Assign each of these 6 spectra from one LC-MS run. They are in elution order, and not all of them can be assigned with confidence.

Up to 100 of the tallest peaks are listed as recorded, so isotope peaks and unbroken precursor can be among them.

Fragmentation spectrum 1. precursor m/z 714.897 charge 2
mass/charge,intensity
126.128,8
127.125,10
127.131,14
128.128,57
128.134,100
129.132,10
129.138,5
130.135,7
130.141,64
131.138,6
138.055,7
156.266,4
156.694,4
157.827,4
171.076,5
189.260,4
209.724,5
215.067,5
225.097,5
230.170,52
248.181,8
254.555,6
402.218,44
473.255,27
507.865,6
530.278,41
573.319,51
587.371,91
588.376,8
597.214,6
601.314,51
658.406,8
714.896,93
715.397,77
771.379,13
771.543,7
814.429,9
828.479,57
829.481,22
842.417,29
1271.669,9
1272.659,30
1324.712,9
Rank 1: [+229.1629]-GDAGAP[+15.9949]GAPGGK[+229.1629]
Certainty: 75%
Explained peaks: y(4) at 587.371, y(5) +A at 658.406, y(7) +P[+15.9949]G at 828.479, b(2) +[+229.1629]-GD at 402.218, b(3) +A at 473.255, b(4) +G at 530.278, b(5) +A at 601.314, b(7) +P[+15.9949]G at 771.379, b(8) +A at 842.417, a(5) at 573.319, a(8) at 814.429, parent^2 at 714.896, int(P[+15.9949]G) at 171.076, cleaved tag at 230.170, tag reporter at 126.128, tag reporter at 127.125, tag reporter at 127.131, tag reporter at 128.128, tag reporter at 128.134, tag reporter at 129.132, tag reporter at 129.138, tag reporter at 130.135, tag reporter at 130.141, tag reporter at 131.138, y(4) M+1 at 588.376, parent^2 M+1 at 715.397, y(7) M+1 at 829.481

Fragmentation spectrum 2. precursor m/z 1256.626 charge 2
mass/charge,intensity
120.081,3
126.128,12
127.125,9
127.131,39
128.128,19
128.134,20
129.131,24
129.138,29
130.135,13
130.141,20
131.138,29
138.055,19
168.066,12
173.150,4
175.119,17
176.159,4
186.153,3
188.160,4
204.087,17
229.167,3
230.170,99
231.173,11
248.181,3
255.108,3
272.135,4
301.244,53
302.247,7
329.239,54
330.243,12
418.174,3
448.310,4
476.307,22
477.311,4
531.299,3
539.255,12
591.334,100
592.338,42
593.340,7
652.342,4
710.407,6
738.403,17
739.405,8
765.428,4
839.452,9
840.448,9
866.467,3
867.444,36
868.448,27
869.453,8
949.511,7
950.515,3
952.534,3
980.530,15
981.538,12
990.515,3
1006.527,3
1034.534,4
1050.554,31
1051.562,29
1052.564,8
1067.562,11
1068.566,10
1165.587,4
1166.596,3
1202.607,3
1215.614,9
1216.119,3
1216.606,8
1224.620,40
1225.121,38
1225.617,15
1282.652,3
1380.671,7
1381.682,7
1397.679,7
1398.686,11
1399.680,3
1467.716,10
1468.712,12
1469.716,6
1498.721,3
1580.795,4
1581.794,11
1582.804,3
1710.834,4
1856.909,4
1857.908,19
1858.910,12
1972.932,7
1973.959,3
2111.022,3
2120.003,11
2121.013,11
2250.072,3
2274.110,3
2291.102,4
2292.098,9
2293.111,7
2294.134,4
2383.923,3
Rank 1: [+229.1629]-VFDFELSSQDM[+15.9949]TTLLSYNR selected as M+1
Certainty: 90%
Explained peaks: y(1) +R at 175.119, y(4) +SYN at 539.255, y(5) +L at 652.342, y(6) +L at 765.428, y(7) +T at 866.467, b(1) +[+229.1629]-V at 329.239, b(2) +F at 476.307, b(3) +D at 591.334, b(4) +F at 738.403, b(5) +E at 867.444, b(6) +L at 980.530, b(7) +S at 1067.562, b(9) +SQ at 1282.652, b(10) +D at 1397.679, y(2)-NH3 at 272.135, y(8)-H2O at 949.511, y(9)-CH4SO at 1050.554, y(10)-CH4SO at 1165.587, y(12)-CH4SO at 1380.671, y(13)-CH4SO at 1467.716, y(14)-CH4SO at 1580.795, y(16)-CH4SO at 1856.909, a(1) at 301.244, a(2) at 448.310, a(4) at 710.407, a(5) at 839.452, a(6) at 952.534, F immonium at 120.081, cleaved tag at 230.170, tag reporter at 126.128, tag reporter at 127.125, tag reporter at 127.131, tag reporter at 128.128, tag reporter at 128.134, tag reporter at 129.131, tag reporter at 129.138, tag reporter at 130.135, tag reporter at 130.141, tag reporter at 131.138, cleaved tag M+1 at 231.173, a(1) M+1 at 302.247, b(1) M+1 at 330.243, b(2) M+1 at 477.311, b(3) M+1 at 592.338, b(3) M+2 at 593.340, b(4) M+1 at 739.405, a(5) M+1 at 840.448, b(5) M+1 at 868.448, b(5) M+2 at 869.453, y(8)-H2O M+1 at 950.515, b(6) M+1 at 981.538, y(9)-CH4SO M+1 at 1051.562, y(9)-CH4SO M+2 at 1052.564, b(7) M+1 at 1068.566, y(10)-CH4SO M+1 at 1166.596, y(12)-CH4SO M+1 at 1381.682, b(10) M+1 at 1398.686, b(10) M+2 at 1399.680, y(13)-CH4SO M+1 at 1468.712, y(13)-CH4SO M+2 at 1469.716, y(14)-CH4SO M+1 at 1581.794, y(14)-CH4SO M+2 at 1582.804, y(16)-CH4SO M+1 at 1857.908, y(16)-CH4SO M+2 at 1858.910

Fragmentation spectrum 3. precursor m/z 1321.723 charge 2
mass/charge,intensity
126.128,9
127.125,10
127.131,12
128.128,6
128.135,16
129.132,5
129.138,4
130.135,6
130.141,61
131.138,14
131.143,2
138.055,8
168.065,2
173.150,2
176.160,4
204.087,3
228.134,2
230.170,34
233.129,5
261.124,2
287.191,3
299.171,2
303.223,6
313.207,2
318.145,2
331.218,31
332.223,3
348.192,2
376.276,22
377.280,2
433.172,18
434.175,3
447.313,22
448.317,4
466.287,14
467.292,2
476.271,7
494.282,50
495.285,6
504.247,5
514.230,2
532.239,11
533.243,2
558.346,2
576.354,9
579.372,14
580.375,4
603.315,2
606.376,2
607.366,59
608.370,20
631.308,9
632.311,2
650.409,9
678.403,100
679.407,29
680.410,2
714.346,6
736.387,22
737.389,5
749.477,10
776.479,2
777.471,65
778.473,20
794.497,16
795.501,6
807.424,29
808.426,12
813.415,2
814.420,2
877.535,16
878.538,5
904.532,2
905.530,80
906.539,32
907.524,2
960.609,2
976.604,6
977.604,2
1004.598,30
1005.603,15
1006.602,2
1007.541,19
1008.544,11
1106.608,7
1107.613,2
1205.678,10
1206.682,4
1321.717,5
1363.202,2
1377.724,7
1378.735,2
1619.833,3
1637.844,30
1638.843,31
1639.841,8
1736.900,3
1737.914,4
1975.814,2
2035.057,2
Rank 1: [+229.1629]-TYLAVQVPYGDVVTVAC[+57.0215]EAK[+229.1629] selected as M+1
Certainty: 99%
Explained peaks: y(1) +K[+229.1629] at 376.276, y(2) +A at 447.313, y(3) +E at 576.354, y(4) +C[+57.0215] at 736.387, y(5) +A at 807.424, y(7) +TV at 1007.541, y(8) +V at 1106.608, y(9) +V at 1205.678, y(11) +GD at 1377.724, y(13) +PY at 1637.844, y(14) +V at 1736.900, y(17) +AVQ at 2035.057, b(1) +[+229.1629]-T at 331.218, b(2) +Y at 494.282, b(3) +L at 607.366, b(4) +A at 678.403, b(5) +V at 777.471, b(6) +Q at 905.530, b(7) +V at 1004.598, y(3)-H2O at 558.346, y(13)-H2O at 1619.833, b(2)-H2O at 476.271, a(1) at 303.223, a(2) at 466.287, a(3) at 579.372, a(4) at 650.409, a(5) at 749.477, a(6) at 877.535, a(7) at 976.604, int(VQ) at 228.134, int(PY-CO) at 233.129, int(PY) at 261.124, int(AVQ) at 299.171, int(PYG) at 318.145, int(YLA) at 348.192, int(PYGD) at 433.172, int(PYGDV) at 532.239, int(PYGDVV) at 631.308, cleaved tag at 230.170, tag reporter at 126.128, tag reporter at 127.125, tag reporter at 127.131, tag reporter at 128.128, tag reporter at 128.135, tag reporter at 129.132, tag reporter at 129.138, tag reporter at 130.135, tag reporter at 130.141, tag reporter at 131.138, tag reporter at 131.143, b(1) M+1 at 332.223, y(1) M+1 at 377.280, int(PYGD) M+1 at 434.175, y(2) M+1 at 448.317, a(2) M+1 at 467.292, b(2) M+1 at 495.285, int(PYGDV) M+1 at 533.243, a(3) M+1 at 580.375, b(3) M+1 at 608.370, int(PYGDVV) M+1 at 632.311, b(4) M+1 at 679.407, b(4) M+2 at 680.410, y(4) M+1 at 737.389, b(5) M+1 at 778.473, y(5) M+1 at 808.426, a(6) M+1 at 878.538, b(6) M+1 at 906.539, a(7) M+1 at 977.604, b(7) M+1 at 1005.603, b(7) M+2 at 1006.602, y(7) M+1 at 1008.544, y(8) M+1 at 1107.613, y(9) M+1 at 1206.682, y(11) M+1 at 1378.735, y(13) M+1 at 1638.843, y(13) M+2 at 1639.841, y(14) M+1 at 1737.914

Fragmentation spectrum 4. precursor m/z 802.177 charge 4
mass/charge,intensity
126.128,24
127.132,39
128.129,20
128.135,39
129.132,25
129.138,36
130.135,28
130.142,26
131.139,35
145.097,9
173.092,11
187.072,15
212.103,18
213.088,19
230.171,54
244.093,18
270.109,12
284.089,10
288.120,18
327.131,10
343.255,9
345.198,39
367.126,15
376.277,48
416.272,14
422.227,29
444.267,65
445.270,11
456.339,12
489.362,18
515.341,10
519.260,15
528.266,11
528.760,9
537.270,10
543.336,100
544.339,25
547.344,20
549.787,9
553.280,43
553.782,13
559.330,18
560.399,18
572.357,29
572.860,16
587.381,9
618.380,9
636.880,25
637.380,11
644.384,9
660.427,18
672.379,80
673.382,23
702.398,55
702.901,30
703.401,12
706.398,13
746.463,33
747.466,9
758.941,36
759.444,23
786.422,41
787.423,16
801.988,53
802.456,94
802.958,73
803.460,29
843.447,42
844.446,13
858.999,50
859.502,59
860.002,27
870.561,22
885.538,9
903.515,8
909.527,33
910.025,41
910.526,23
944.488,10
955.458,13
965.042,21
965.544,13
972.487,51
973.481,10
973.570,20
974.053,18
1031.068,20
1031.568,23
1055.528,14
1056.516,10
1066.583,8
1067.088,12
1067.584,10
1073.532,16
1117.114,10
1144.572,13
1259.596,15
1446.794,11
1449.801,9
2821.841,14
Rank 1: [+229.1629]-DVVENGETADQTLSLMEQLRGEALK[+229.1629] selected as M+1
Certainty: 99%
Explained peaks: y(1) +K[+229.1629] at 376.277, y(2) +L at 489.362, y(3) +A at 560.399, y(5) +GE at 746.463, y(8)^2 +QLR at 572.357, y(9)^2 +E at 636.880, y(10)^2 +M at 702.398, y(11)^2 +L at 758.941, y(13)^2 +LS at 858.999, y(14)^2 +T at 909.527, y(16)^2 +DQ at 1031.068, y(17)^2 +A at 1066.583, y(18)^2 +T at 1117.114, b(1) +[+229.1629]-D at 345.198, b(2) +V at 444.267, b(3) +V at 543.336, b(4) +E at 672.379, b(5) +N at 786.422, b(6) +G at 843.447, b(7) +E at 972.487, b(8) +T at 1073.532, b(9) +A at 1144.572, b(10) +D at 1259.596, y(6)-NH3 at 885.538, y(15)-NH3^2 at 965.042, b(7)-NH3 at 955.458, b(8)-H2O at 1055.528, b(8)-NH3 at 1056.516, a(2) at 416.272, a(3) at 515.341, a(4) at 644.384, a(7) at 944.488, int(TA-CO) at 145.097, int(TA) at 173.092, int(GE) at 187.072, int(EN) at 244.093, int(GET-H2O) at 270.109, int(GET) at 288.120, cleaved tag at 230.171, tag reporter at 126.128, tag reporter at 127.132, tag reporter at 128.129, tag reporter at 128.135, tag reporter at 129.132, tag reporter at 129.138, tag reporter at 130.135, tag reporter at 130.142, tag reporter at 131.139, b(2) M+1 at 445.270, b(3) M+1 at 544.339, y(8)^2 M+1 at 572.860, y(9)^2 M+1 at 637.380, b(4) M+1 at 673.382, y(10)^2 M+1 at 702.901, y(10)^2 M+2 at 703.401, y(5) M+1 at 747.466, y(11)^2 M+1 at 759.444, b(5) M+1 at 787.423, b(6) M+1 at 844.446, y(13)^2 M+1 at 859.502, y(13)^2 M+2 at 860.002, y(14)^2 M+1 at 910.025, y(14)^2 M+2 at 910.526, y(15)-NH3^2 M+1 at 965.544, y(16)^2 M+1 at 1031.568, y(17)^2 M+1 at 1067.088, y(17)^2 M+2 at 1067.584

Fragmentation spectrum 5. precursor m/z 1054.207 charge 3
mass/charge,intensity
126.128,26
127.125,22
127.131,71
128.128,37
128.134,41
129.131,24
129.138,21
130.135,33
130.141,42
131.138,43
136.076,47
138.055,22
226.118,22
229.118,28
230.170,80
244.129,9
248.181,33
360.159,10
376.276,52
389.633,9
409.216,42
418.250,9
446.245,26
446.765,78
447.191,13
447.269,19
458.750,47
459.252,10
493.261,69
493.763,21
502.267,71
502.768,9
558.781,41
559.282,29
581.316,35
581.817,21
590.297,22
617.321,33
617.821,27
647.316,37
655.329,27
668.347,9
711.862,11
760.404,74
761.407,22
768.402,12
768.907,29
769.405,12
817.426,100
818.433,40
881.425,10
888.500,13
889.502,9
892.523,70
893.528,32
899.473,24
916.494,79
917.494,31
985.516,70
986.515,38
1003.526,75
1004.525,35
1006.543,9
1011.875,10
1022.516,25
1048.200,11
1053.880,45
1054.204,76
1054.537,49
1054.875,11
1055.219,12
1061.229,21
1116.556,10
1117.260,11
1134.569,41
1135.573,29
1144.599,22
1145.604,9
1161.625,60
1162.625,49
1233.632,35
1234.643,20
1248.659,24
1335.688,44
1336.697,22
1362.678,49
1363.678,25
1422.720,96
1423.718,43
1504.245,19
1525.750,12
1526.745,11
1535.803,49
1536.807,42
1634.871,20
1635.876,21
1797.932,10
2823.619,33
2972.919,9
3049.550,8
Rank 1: [+229.1629]-SESGGLGVSMVEYVLSSSPGDSC[+57.0215]LRK[+229.1629] selected as M+1
Certainty: 99%
Explained peaks: y(1) +K[+229.1629] at 376.276, y(5) at 892.523, y(5)^2 at 446.765, y(8) +PGD at 1161.625, y(8)^2 at 581.316, y(9) +S at 1248.659, y(10) +S at 1335.688, y(10)^2 at 668.347, y(11) +S at 1422.720, y(11)^2 at 711.862, y(12) +L at 1535.803, y(12)^2 at 768.402, y(13) +V at 1634.871, y(14) +Y at 1797.932, y(14)^2 at 899.473, b(2) +[+229.1629]-SE at 446.245, b(4) +SG at 590.297, b(5) +G at 647.316, b(6) +L at 760.404, b(7) +G at 817.426, b(8) +V at 916.494, b(9) +S at 1003.526, b(10) +M at 1134.569, b(11) +V at 1233.632, b(12) +E at 1362.678, b(13) +Y at 1525.750, y(8)-NH3 at 1144.599, b(9)-H2O at 985.516, b(10)-H2O at 1116.556, a(2) at 418.250, a(8) at 888.500, parent-NH3^3 at 1048.200, parent^3 at 1053.880, int(GVS-H2O) at 226.118, int(VE) at 229.118, int(GVS) at 244.129, int(MVE) at 360.159, int(SMVE) at 447.191, Y immonium at 136.076, cleaved tag at 230.170, tag reporter at 126.128, tag reporter at 127.125, tag reporter at 127.131, tag reporter at 128.128, tag reporter at 128.134, tag reporter at 129.131, tag reporter at 129.138, tag reporter at 130.135, tag reporter at 130.141, tag reporter at 131.138, y(5)^2 M+1 at 447.269, y(8)^2 M+1 at 581.817, b(6) M+1 at 761.407, y(12)^2 M+1 at 768.907, y(12)^2 M+2 at 769.405, b(7) M+1 at 818.433, a(8) M+1 at 889.502, y(5) M+1 at 893.528, b(8) M+1 at 917.494, b(9)-H2O M+1 at 986.515, b(9) M+1 at 1004.525, b(10) M+1 at 1135.573, y(8)-NH3 M+1 at 1145.604, y(8) M+1 at 1162.625, b(11) M+1 at 1234.643, y(10) M+1 at 1336.697, b(12) M+1 at 1363.678, y(11) M+1 at 1423.718, b(13) M+1 at 1526.745, y(12) M+1 at 1536.807, y(13) M+1 at 1635.876

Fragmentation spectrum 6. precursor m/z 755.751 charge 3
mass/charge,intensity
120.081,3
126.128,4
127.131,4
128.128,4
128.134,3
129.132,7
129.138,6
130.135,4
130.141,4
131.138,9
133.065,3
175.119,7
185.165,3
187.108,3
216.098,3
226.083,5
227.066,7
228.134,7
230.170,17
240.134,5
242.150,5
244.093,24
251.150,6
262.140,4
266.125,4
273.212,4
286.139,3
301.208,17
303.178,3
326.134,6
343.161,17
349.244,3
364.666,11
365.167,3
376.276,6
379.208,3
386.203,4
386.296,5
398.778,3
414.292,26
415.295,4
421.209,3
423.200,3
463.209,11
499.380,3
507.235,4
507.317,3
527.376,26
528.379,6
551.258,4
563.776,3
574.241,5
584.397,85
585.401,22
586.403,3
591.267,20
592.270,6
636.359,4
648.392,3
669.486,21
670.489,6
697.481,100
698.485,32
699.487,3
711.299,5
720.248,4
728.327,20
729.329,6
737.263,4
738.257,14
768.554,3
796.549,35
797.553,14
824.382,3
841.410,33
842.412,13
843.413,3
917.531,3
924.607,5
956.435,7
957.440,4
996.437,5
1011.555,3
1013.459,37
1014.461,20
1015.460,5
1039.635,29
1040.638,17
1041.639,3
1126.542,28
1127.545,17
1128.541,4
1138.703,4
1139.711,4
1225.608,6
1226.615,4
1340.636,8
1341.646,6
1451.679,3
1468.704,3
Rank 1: [+229.1629]-ALLGLVQDVIGDLHQC[+57.0215]QR selected as M+1
Certainty: 99%
Explained peaks: y(1) +R at 175.119, y(2) +Q at 303.178, y(3) +C[+57.0215] at 463.209, y(4) +Q at 591.267, y(5) +H at 728.327, y(5)^2 at 364.666, y(6) +L at 841.410, y(6)^2 at 421.209, y(7) +D at 956.435, y(8) +G at 1013.459, y(8)^2 at 507.235, y(9) +I at 1126.542, y(9)^2 at 563.776, y(10) +V at 1225.608, y(11) +D at 1340.636, y(12) +Q at 1468.704, b(1) +[+229.1629]-A at 301.208, b(2) +L at 414.292, b(3) +L at 527.376, b(4) +G at 584.397, b(5) +L at 697.481, b(6) +V at 796.549, b(7) +Q at 924.607, b(8) +D at 1039.635, b(9) +V at 1138.703, y(4)-NH3 at 574.241, y(5)-NH3 at 711.299, y(6)-NH3 at 824.382, y(8)-NH3 at 996.437, y(12)-NH3 at 1451.679, a(1) at 273.212, a(2) at 386.296, a(3) at 499.380, a(5) at 669.486, a(6) at 768.554, int(QD-CO) at 216.098, int(VQ) at 228.134, int(QD) at 244.093, int(LH) at 251.150, int(HQ) at 266.125, int(IGD) at 286.139, int(VQD) at 343.161, int(LHQ) at 379.208, int(GDLH) at 423.200, cleaved tag at 230.170, tag reporter at 126.128, tag reporter at 127.131, tag reporter at 128.128, tag reporter at 128.134, tag reporter at 129.132, tag reporter at 129.138, tag reporter at 130.135, tag reporter at 130.141, tag reporter at 131.138, y(5)^2 M+1 at 365.167, b(2) M+1 at 415.295, b(3) M+1 at 528.379, b(4) M+1 at 585.401, b(4) M+2 at 586.403, y(4) M+1 at 592.270, a(5) M+1 at 670.489, b(5) M+1 at 698.485, b(5) M+2 at 699.487, y(5) M+1 at 729.329, b(6) M+1 at 797.553, y(6) M+1 at 842.412, y(6) M+2 at 843.413, y(7) M+1 at 957.440, y(8) M+1 at 1014.461, y(8) M+2 at 1015.460, b(8) M+1 at 1040.638, b(8) M+2 at 1041.639, y(9) M+1 at 1127.545, y(9) M+2 at 1128.541, b(9) M+1 at 1139.711, y(10) M+1 at 1226.615, y(11) M+1 at 1341.646

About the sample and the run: Organism of origin: Homo sapiens. Sample details: material: lung tissue; clinical group: never-smoker lung adenocarcinoma without EGFR or ALK alteration; extract: tryptic peptides, high-pH reversed-phase fraction, global proteome; fraction: 5. Digested with trypsin. The fragmentation method was HCD, and the measurements were made on Q Exactive.